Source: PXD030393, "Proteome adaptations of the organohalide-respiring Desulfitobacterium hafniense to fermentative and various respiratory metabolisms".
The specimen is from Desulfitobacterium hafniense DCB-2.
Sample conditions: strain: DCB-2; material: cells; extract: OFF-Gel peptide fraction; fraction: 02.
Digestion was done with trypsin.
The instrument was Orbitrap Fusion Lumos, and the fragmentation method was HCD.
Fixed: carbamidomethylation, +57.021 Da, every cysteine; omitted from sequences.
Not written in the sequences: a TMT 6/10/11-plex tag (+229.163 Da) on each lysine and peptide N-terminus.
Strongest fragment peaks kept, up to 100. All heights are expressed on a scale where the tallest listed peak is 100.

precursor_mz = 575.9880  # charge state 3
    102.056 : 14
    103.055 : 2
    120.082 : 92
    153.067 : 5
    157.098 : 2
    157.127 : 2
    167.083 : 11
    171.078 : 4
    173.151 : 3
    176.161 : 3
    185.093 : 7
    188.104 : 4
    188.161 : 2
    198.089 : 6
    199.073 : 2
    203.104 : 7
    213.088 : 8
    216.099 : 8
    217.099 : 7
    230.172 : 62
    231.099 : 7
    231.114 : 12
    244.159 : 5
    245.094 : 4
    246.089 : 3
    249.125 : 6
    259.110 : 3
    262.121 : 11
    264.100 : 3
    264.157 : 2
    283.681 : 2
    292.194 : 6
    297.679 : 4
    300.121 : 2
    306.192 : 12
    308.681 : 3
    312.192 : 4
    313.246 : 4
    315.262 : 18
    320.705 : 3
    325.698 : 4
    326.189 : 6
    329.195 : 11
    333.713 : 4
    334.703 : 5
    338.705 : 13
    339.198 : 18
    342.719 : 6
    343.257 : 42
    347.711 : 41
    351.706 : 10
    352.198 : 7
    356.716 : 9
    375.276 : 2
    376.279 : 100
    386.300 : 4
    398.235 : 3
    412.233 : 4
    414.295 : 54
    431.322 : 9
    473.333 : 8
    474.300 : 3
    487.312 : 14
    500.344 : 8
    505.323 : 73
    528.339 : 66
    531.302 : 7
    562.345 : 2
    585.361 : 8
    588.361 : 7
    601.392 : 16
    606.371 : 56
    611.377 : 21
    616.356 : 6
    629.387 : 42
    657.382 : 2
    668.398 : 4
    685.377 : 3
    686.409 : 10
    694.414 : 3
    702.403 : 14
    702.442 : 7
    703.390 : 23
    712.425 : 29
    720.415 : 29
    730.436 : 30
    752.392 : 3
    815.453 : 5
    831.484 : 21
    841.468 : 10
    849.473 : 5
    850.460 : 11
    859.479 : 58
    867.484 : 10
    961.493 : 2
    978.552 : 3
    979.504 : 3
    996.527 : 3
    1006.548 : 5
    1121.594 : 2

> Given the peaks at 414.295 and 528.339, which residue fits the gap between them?
The match is asparagine (N): gap 114.044, residue mass 114.043.

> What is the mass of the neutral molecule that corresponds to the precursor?
Subtract 1.00728 from the m/z and multiply the result by 3: 1724.942 Da.

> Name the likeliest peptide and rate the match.
1. IANTTEFNTQ(+0.98)K (0.99)

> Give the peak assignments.
immonium E	102.056
immonium F	120.082
internal-TT-H2O	185.093
internal-NT-CO	188.104
internal-NT-H2O	198.089
internal-TT	203.104
internal-TE-H2O	213.088
internal-NT	216.099
intact tag	230.172
internal-TE	231.099
internal-FN	262.121
a1	315.262
b1	343.257
y4-H2O++	351.706
y4-NH3++	352.198
y1	376.279
a2	386.300
b2	414.295
y2-H2O	487.312
a3	500.344
y2	505.323
b3	528.339
y3-H2O	588.361
a4	601.392
y3	606.371
b4-H2O	611.377
b4	629.387
y4-H2O	702.403
a5	702.442
y4-NH3	703.390
b5-H2O	712.425
y4	720.415
b5	730.436
a6	831.484
b6-H2O	841.468
y5-H2O	849.473
y5-NH3	850.460
b6	859.479
y5	867.484
a7	978.552
y6-NH3	979.504
y6	996.527
b7	1006.548

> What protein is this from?
Flagellin (Dhaf_4189, B8FTV4), residues 124 to 134.